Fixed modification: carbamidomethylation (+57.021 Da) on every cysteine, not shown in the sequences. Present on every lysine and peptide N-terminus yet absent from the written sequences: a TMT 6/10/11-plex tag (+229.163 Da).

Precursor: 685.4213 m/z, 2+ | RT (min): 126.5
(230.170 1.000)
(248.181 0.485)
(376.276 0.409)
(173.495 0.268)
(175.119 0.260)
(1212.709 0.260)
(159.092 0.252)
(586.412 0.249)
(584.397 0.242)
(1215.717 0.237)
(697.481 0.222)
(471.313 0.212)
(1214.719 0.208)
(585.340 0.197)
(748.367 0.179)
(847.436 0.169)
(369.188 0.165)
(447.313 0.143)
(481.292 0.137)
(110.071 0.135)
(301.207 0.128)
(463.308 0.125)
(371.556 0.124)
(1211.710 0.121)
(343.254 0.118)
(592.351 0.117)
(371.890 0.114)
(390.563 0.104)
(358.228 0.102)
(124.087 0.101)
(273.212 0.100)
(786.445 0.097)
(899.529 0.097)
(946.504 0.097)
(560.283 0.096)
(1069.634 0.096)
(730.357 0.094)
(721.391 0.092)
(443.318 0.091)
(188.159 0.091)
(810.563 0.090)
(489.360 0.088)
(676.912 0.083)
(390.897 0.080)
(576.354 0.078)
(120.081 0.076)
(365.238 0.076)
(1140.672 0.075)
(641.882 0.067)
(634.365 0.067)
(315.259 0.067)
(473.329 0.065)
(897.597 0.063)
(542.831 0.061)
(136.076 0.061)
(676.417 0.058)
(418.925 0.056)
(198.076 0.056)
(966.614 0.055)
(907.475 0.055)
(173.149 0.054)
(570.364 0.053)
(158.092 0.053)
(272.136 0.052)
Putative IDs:
- AGLLLLSSPNR (almost certain)
PTMs: only the fixed ones; Error: -0.8 ppm; Explained intensity: 37%; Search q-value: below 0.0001; Measured neutral mass: 1368.828 Da; Order not shown by the fragments: S8-N10
Peak identities: 158.092 -> y1-NH3; 175.119 -> y1; 230.170 -> cleaved tag; 272.136 -> y2-NH3; 273.212 -> a1; 301.207 -> b1; 358.228 -> b2; 369.188 -> y3-NH3; 443.318 -> a3; 471.313 -> b3; 560.283 -> y5; 584.397 -> b4; 676.417 -> parent-H2O++; 676.912 -> parent-NH3++; 697.481 -> b5; 786.445 -> y7; 810.563 -> b6; 897.597 -> b7; 899.529 -> y8; 966.614 -> b8-H2O; 1069.634 -> y10
Probable second peptide in the scan: NTDTSVVVTWEESK, 3+, precursor 685.03. Ions: 376.276 -> y1; 463.308 -> y2; 592.351 -> y3; 721.391 -> y4; 748.367 -> b5; 847.436 -> b6; 907.475 -> y5; 946.504 -> b7

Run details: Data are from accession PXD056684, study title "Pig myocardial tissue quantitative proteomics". This sample is of Sus scrofa domesticus origin. Conditions of this sample: strain: Large White; material: myocardial tissue. The peptides come from proteins digested with trypsin. The measurements used Orbitrap Fusion as the mass spectrometer and HCD for fragmentation.